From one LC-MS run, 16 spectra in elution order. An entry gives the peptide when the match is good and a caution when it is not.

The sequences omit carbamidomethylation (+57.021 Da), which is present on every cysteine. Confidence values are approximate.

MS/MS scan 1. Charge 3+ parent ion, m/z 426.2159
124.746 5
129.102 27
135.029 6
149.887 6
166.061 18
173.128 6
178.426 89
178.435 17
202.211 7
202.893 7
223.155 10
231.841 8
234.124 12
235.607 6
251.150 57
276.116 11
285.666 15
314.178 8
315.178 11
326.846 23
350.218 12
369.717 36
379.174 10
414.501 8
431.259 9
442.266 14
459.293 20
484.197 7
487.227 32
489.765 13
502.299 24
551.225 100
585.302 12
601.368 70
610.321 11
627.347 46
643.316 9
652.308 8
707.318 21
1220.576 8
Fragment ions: y5 551.225, b6 627.347, y5-CH4SO 487.227, y7 707.318, b5 2+ 285.666, b4 442.266, y5 2+ 276.116, b6-NH3 610.321, y3-CH4SO 315.178, y3 379.174, y7-CH4SO 643.316, b6 2+ 314.178
Hits: {"KEALQGVGDM(ox)GR": "80%"}
Neutral mass: 1275.626 Da

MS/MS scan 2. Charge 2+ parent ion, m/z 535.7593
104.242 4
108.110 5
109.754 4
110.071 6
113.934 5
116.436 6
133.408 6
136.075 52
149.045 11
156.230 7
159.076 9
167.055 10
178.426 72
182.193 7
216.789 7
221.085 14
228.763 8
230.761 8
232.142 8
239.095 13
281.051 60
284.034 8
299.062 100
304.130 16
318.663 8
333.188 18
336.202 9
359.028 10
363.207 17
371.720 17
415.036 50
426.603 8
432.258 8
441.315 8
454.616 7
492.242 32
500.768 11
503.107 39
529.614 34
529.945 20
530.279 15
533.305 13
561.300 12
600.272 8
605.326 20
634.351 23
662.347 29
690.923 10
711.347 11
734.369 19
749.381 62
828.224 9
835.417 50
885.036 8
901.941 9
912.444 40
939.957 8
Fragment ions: y7 749.381, imm(Y) 136.075, y8 912.444, y6 634.351, y3 333.188, b3-H2O 304.130, y5 533.305, b2 159.076, y2 232.142, y4 432.258
Hits: {"GTYS(fo)TTVTGR": "35%", "GTYSTT(fo)VTGR": "25%", "GTYST(fo)TVTGR": "25%"}
These differ only in where the modification sits.
Taxon: Homo sapiens
Neutral mass: 1069.504 Da

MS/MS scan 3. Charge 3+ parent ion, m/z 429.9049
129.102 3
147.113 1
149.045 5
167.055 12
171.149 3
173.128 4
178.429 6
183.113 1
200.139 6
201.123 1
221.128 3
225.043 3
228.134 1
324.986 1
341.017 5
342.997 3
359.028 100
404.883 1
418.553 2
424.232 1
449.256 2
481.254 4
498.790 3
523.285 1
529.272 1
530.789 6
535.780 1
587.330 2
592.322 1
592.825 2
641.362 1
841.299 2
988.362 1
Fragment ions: a2 200.139, y8 2+ 530.789, y7 2+ 481.254, y1-H2O 129.102, y8-CH4SO 2+ 498.790, y9 2+ 587.330, y7-CH4SO 2+ 449.256, y1 147.113, b2 228.134, y6 2+ 424.232
Hits: {"NLVNFHRM(ox)IK": "85%"}
Matched intensity: 15%
Backbone bonds with an ion: 5 of 9
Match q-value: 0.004
Taxon: Homo sapiens
Neutral mass: 1286.693 Da
Termini: one end was not made by the enzyme

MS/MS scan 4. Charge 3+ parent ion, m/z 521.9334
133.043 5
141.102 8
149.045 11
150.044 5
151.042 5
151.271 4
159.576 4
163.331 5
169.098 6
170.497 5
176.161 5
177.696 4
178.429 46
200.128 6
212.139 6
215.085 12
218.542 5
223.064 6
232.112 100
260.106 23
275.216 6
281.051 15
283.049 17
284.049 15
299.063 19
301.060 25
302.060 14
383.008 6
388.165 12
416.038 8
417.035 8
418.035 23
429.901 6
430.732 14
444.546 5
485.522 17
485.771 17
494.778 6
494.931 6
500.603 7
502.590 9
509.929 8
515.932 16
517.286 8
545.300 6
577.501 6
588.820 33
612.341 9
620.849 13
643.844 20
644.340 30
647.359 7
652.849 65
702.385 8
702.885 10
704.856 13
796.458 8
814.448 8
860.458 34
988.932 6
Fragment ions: a2 232.112, y11 2+ 652.849, y7 860.458, y10 2+ 588.820, y11-NH3 2+ 644.340, b2 260.106, y11-H2O 2+ 643.844, y8-H2O 2+ 485.771, precursor-H2O 3+ 515.932, y7 2+ 430.732, y11-CH4SO 2+ 620.849, b3 388.165, y12 2+ 13C 702.885, y12 2+ 702.385, y7-CH4SO 796.458, precursor-CH4SO 3+ 500.603, y8 2+ 494.778, y9 2+ 545.300, a1 133.043
Hits: {"CVQSTKPS(fo)LM(ox)IQK": "80%"}
Neutral mass: 1562.778 Da

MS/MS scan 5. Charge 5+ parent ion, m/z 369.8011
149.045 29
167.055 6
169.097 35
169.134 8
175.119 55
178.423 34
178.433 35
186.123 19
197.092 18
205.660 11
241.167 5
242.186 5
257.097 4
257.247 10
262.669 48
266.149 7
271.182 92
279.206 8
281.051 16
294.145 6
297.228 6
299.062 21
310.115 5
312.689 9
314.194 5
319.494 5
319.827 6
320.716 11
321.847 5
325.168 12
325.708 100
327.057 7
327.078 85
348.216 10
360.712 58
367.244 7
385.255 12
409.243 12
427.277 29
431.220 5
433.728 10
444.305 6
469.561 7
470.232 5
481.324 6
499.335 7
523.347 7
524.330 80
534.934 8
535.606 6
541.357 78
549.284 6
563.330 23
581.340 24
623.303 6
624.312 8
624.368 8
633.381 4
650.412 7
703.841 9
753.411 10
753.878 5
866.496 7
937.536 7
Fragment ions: y3 409.243, y6 753.411, y5 2+ 312.689, y12 2+ 703.841, y14 3+ 534.934, y5 624.368, y12 3+ 469.561, y8 937.536, y7 866.496, y9 2+ 549.284, b2 242.186, y11 3+ 431.220
Hits: {"LKPVDGHCALESKYVK at M+1": "90%"}
Matched intensity: 8%
Backbone bonds with an ion: 9 of 15
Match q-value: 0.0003
Taxon: Homo sapiens
Neutral mass: 1843.969 Da (M+1 peak)

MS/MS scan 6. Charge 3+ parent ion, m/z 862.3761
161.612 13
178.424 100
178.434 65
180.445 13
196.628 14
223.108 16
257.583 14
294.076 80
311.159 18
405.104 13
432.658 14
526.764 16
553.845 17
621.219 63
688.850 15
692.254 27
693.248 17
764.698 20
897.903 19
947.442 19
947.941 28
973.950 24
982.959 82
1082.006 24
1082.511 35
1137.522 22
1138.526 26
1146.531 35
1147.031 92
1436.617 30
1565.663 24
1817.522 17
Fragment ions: b21 2+ 13C 1147.031, b18 2+ 982.959, y2 294.076, y5 621.219, b21 2+ 1146.531, b20 2+ 13C 1082.511, b13 1436.617, b17 2+ 13C 947.941, y6 692.254, b20 2+ 1082.006, b14 1565.663, b18-H2O 2+ 973.950, b21-H2O 2+ 1137.522, b17 2+ 947.442, b16 2+ 897.903, a2 223.108, y3-H2O 405.104
Hits: {"SYSCQVTHEGSTVEKTVAPTECS(fo)": "40%"}
Neutral mass: 2584.106 Da

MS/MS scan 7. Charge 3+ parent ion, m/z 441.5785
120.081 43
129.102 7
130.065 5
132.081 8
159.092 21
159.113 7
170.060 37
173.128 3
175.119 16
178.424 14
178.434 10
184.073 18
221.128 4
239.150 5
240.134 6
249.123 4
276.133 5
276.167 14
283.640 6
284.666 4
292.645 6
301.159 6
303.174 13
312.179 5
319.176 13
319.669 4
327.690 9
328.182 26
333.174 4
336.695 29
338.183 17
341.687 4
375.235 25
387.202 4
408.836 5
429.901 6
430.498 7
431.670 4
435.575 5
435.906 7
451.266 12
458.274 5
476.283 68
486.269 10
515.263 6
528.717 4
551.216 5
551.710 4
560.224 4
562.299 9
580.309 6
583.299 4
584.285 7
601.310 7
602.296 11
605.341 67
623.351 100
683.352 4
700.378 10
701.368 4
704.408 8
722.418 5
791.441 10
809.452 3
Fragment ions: y5 623.351, y4 476.283, y5-H2O 605.341, b2-H2O 2+ 120.081, y3 375.235, y1 175.119, y2 276.167, y5-H2O 2+ 303.174, y7 791.441, b6 700.378, y6-H2O 704.408, precursor-NH3 3+ 435.906, b5-NH3 584.285, b5 601.310, b5 2+ 301.159, b4-NH3 515.263, b2-NH3 240.134, b5-NH3 2+ 292.645, int(FQ) 276.133, b2-H2O 239.150, y6 722.418, precursor-H2O 3+ 435.575, y5 2+ 312.179, y4-H2O 458.274, b6-H2O 2+ 341.687, b6-NH3 683.352, b5-H2O 583.299, int(FT) 249.123, b3-NH3 387.202, int(FT-CO) 221.128
Hits: {"QKFQS(-h2o)VFTVTR": "90%"}
Matched intensity: 58%
Backbone bonds with an ion: 7 of 10
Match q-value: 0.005
Taxon: Homo sapiens
Neutral mass: 1321.714 Da

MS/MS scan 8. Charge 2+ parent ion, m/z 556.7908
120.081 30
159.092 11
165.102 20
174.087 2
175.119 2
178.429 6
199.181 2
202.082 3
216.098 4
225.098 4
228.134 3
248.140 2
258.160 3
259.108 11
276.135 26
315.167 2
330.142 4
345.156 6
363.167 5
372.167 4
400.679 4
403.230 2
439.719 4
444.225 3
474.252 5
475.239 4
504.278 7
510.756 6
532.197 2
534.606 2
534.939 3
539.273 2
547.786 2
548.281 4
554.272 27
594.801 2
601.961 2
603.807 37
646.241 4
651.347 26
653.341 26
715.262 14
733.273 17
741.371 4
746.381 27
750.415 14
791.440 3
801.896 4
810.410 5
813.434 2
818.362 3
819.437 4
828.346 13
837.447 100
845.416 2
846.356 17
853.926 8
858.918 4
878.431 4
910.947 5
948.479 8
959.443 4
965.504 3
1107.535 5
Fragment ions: y7 837.447, imm(F) 120.081, y5 651.347, b2 276.135, y6 750.415, b2-NH3 259.108, y8-NH3 948.479, y4 504.278, b3-H2O 345.156, b3 363.167, y8-H2O 2+ 474.252, int(QS) 216.098, y7-H2O 819.437, precursor-NH3 2+ 548.281, y8 965.504, b4-H2O 444.225, precursor-H2O 2+ 547.786, y1 175.119, y3 403.230, a2 248.140, int(QSV) 315.167
Hits: {"FQSVFTVT(fo)R": "85%"}
Matched intensity: 45%
Backbone bonds with an ion: 7 of 8
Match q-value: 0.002
Taxon: Homo sapiens
Neutral mass: 1111.567 Da

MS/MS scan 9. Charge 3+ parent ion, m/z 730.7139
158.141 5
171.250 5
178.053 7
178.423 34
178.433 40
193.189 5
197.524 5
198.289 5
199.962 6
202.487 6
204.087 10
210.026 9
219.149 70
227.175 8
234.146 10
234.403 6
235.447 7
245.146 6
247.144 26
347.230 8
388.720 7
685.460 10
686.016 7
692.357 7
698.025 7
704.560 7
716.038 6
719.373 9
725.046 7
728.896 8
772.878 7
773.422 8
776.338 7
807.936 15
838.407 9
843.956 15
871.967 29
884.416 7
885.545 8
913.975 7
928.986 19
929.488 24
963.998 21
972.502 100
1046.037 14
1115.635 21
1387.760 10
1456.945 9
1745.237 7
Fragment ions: y19 2+ 972.502, a2 219.149, y17 2+ 871.967, b2 247.144, y18 2+ 13C 929.488, y10 1115.635, y19-NH3 2+ 963.998, y18 2+ 928.986, y15 2+ 807.936, y20 2+ 1046.037, y6 685.460, y2 234.146, y8 885.545, y3 347.230, precursor-NH3 3+ 725.046
Hits: {"VFSNGADLS(fo)GVTEEAPLKLSK": "80%"}
Neutral mass: 2189.120 Da

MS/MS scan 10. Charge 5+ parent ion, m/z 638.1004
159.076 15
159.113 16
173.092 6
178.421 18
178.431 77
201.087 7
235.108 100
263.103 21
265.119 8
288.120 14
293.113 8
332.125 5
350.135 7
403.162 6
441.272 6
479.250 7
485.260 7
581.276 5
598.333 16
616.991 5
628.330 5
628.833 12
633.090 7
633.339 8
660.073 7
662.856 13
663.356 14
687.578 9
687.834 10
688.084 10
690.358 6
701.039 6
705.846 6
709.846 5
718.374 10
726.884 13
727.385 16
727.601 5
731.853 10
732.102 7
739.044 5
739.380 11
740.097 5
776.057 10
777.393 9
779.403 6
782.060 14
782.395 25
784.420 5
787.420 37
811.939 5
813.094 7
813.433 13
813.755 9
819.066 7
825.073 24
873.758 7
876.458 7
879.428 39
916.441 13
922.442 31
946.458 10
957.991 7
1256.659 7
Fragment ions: a2 235.108, y22 3+ 879.428, y23 3+ 922.442, y20 3+ 13C 782.395, y21 3+ 825.073, b2 263.103, y10 2+ 598.333, y12 2+ 13C 727.385, y20 3+ 782.060, int(SAE) 288.120, y11 2+ 13C 663.356, y12 2+ 726.884, y11 2+ 662.856, y19 3+ 13C 739.380, y12-NH3 2+ 718.374, y16 2+ 957.991, y15 2+ 876.458, b3 350.135, b4-H2O 403.162, y19 3+ 739.044, b3-H2O 332.125, y14 2+ 811.939
Hits: {"DFSAEYEEDGKYEGLQEWEGKAHLNIK at M+1": "99%"}
Matched intensity: 48%
Backbone bonds with an ion: 13 of 26
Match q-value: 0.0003
Taxon: Homo sapiens
Neutral mass: 3185.466 Da (M+1 peak)

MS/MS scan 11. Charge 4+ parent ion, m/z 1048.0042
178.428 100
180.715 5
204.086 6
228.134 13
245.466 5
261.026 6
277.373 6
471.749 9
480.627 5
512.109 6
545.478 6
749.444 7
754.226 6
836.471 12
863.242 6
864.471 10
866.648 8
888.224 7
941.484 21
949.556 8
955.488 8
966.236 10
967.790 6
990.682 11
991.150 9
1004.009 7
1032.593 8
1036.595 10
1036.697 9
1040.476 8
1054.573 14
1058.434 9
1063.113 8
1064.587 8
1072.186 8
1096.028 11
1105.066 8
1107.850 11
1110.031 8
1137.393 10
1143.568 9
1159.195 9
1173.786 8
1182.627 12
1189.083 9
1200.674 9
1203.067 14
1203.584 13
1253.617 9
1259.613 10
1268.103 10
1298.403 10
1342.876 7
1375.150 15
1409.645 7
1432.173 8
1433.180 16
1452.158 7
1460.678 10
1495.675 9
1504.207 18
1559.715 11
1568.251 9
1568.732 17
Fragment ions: b8 941.484, y28 2+ 1504.207, y25 2+ 1375.150, b9 1054.573, b2 228.134, b10 1182.627, y8 836.471, y20 2+ 1096.028, y29-NH3 2+ 1559.715, y27 2+ 1460.678, y10 1036.595, b27 2+ 1495.675, y22 2+ 1189.083, y29 2+ 1568.251, y23 2+ 1253.617, y26 2+ 1432.173, y9 949.556, y27-NH3 2+ 1452.158, y7 749.444
Hits: {"VQWKVDNALQSGNS(fo)QESVTEQDSKDSTYSLSSTLTLSK": "10%", "VQWKVDNALQSGNSQESVTEQDSKDSTYS(fo)LSSTLTLSK": "5%", "VQWKVDNALQSGNSQESVTEQDSKDS(fo)TYSLSSTLTLSK": "5%", "VQWKVDNALQSGNSQESVTEQDS(fo)KDSTYSLSSTLTLSK": "5%"}
These differ only in where the modification sits.
Neutral mass: 4187.988 Da

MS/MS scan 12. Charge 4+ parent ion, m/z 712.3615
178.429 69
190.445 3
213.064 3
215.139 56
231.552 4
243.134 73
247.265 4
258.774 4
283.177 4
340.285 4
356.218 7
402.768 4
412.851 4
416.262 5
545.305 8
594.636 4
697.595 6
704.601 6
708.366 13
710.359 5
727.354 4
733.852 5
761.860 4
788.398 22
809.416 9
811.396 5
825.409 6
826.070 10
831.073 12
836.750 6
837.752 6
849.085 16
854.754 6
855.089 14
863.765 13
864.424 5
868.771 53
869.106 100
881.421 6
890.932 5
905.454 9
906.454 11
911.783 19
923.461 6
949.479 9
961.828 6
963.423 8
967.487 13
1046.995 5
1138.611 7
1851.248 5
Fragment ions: y22 3+ 13C 869.106, b2 243.134, a2 215.139, y22 3+ 868.771, y23 3+ 911.783, y8 967.487, y5 708.366, y21 3+ 831.073, y6 809.416, y8-H2O 949.479, y4 545.305, b10 1138.611, b3 356.218, y3 416.262, y18 2+ 1046.995, b15 2+ 890.932
Hits: {"LELELRPTGEIEQYSVSATYELQR and a sodium ion in place of a proton (+21.982 Da), position not fixed by the fragments": "40%"}
Neutral mass: 2845.417 Da

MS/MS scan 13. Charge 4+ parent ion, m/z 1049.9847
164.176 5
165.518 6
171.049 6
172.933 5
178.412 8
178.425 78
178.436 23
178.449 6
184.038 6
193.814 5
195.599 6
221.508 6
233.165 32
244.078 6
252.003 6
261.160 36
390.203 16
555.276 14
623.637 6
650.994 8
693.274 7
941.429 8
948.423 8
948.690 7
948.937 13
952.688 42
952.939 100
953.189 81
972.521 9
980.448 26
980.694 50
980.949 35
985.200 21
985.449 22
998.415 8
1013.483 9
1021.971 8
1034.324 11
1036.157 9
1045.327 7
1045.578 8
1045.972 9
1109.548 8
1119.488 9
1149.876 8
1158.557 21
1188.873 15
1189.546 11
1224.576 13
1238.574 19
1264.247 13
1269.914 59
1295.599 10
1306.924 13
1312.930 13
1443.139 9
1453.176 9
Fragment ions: y32 4+ 13C 952.939, y32 4+ 13C2 953.189, y32 3+ 1269.914, y32 4+ 952.688, b2 261.160, b16-H2O 2+ 980.949, a2 233.165, y20 2+ 1158.557, y21 2+ 1238.574, b3 390.203, y10 2+ 555.276, y11 1224.576, y33 3+ 1312.930, y12 1295.599, b23-NH3 2+ 1443.139, b15 2+ 941.429, y10 1109.548
Hits: {"FLEPFDIDDHQQVHCPYDQLQIYAN(deam)GKNIGEFCGK": "60%"}
Neutral mass: 4195.910 Da

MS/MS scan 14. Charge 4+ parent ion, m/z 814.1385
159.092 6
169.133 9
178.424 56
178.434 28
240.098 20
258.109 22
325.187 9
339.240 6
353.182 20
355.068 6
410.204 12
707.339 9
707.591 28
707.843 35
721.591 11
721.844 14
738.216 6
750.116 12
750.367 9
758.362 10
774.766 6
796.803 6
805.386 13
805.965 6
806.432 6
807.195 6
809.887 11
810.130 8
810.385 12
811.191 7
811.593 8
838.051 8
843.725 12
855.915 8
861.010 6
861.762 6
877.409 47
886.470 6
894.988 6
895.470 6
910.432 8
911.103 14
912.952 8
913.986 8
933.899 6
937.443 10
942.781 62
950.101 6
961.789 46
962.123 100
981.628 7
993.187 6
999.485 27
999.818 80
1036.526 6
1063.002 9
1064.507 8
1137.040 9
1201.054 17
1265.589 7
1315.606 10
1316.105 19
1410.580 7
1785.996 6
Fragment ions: y24 3+ 13C 962.123, y25 3+ 13C 999.818, y23 3+ 942.781, y21 3+ 877.409, y24 3+ 961.789, y25 3+ 999.485, b2 258.109, b2-H2O 240.098, b3-H2O 353.182, y19 2+ 1201.054, y24 4+ 13C 721.844, y20 3+ 843.725, y6 810.385, b4-H2O 410.204, precursor-NH3 4+ 809.887, y24 4+ 721.591, y17 2+ 1063.002, y22 3+ 910.432, b18-NH3 2+ 1064.507, imm(W) 159.092
Hits: {"EQLGPVTQEFWDNLEKETEGLRQEM(diox)SK": "30%"}
Neutral mass: 3252.525 Da

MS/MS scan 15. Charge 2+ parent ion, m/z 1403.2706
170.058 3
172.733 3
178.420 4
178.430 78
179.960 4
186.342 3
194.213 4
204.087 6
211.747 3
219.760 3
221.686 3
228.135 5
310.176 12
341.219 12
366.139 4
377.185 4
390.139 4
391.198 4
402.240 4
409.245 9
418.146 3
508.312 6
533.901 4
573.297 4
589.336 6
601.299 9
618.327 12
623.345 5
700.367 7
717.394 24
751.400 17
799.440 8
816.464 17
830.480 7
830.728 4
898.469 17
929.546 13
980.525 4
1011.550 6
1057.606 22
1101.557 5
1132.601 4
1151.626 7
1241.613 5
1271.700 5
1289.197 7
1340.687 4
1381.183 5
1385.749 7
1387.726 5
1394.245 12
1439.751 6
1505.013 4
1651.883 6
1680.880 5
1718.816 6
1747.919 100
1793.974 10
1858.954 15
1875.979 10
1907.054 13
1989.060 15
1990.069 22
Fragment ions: y15 1747.919, b6 717.394, y17 13C 1990.069, b9 1057.606, b7 816.464, y8 898.469, y7 751.400, y17 1989.060, y16-NH3 1858.954, b16 1907.054, b8 929.546, y2 310.176, precursor-NH3 2+ 1394.245, b3 341.219, b5 618.327, y16 1875.979, b15 1793.974, y3 409.245, b5-NH3 601.299, b7-NH3 799.440, y12 1385.749, b6-NH3 700.367, y22 2+ 1289.197, y4 508.312, y9 1011.550, b2 228.135, y11 1271.700, y5 623.345, b14 1680.880, int(YNV) 377.185, int(LYN) 391.198
Hits: {"VQLYNVVLQPHQNFLLFGADVVYK at M+1": "90%"}
Matched intensity: 66%
Backbone bonds with an ion: 17 of 23
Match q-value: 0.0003
Taxon: Homo sapiens
Neutral mass: 2804.527 Da (M+1 peak)

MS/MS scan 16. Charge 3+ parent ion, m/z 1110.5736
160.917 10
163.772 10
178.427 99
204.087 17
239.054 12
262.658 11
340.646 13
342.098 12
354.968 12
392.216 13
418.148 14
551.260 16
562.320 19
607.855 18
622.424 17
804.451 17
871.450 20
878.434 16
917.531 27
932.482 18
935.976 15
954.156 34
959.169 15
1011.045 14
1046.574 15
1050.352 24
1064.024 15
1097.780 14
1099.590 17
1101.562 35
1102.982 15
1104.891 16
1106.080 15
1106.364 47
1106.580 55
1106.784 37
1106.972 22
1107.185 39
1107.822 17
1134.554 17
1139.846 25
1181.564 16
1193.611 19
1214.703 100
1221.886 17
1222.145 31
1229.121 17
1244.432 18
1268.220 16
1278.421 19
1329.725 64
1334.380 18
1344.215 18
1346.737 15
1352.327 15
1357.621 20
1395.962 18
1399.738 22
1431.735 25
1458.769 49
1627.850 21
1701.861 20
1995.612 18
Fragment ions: y12 1214.703, y13 1329.725, y14 1458.769, y9 917.531, b13 1399.738, b15 1627.850, y16 1701.861, b16 2+ 871.450, y6 562.320, y12 2+ 607.855, y8 804.451, b17 2+ 935.976, y4 392.216
Hits: {"SFNPNSPGKILLMDLNEEDPTVLELGITGSK at M+1": "90%"}
Matched intensity: 27%
Backbone bonds with an ion: 10 of 30
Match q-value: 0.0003
Taxon: Homo sapiens
Neutral mass: 3328.699 Da (M+1 peak)

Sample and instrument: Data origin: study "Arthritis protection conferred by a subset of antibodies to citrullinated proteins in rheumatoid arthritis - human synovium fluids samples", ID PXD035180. This one is from Homo sapiens. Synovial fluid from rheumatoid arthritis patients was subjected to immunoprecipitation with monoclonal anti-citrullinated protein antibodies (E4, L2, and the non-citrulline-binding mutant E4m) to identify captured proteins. Recorded for this sample: material: synovial fluid, immunoprecipitated; clinical group: rheumatoid arthritis. Digest: trypsin. Acquisition details: instrument Orbitrap Fusion Lumos, fragmentation HCD.